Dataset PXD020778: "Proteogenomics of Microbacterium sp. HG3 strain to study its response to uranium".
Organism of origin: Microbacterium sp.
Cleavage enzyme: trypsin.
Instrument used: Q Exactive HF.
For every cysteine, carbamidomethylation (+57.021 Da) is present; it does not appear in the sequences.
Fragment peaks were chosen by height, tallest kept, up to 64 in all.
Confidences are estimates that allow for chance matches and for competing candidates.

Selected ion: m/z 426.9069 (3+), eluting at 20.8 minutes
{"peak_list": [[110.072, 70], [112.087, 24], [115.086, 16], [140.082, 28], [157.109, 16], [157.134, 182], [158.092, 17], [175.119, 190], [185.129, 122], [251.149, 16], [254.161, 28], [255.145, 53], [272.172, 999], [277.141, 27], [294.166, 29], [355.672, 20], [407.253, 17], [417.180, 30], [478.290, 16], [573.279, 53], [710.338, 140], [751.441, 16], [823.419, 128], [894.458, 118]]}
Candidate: LALHRPGFDPR (0.90)
PTMs: none | Explained intensity: 78% | Bonds covered: 3 of 10 | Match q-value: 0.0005 | Neutral mass: 1277.699 Da | Order not shown by the fragments: L1-A2, L3-D9
Assigned peaks: {"y_1": 175.119, "y_2": 272.172, "b_2": 185.129, "y_1-H2O": 157.109, "y_1-NH3": 158.092, "y_2-H2O": 254.161, "y_2-NH3": 255.145, "y_5-H2O": 573.279, "a_2": 157.134, "int(LH)": 251.149, "int(HR)": 294.166, "int(LHR)": 407.253, "int(ALHR)": 478.290, "imm(H)": 110.072, "imm(R-NH3)": 112.087}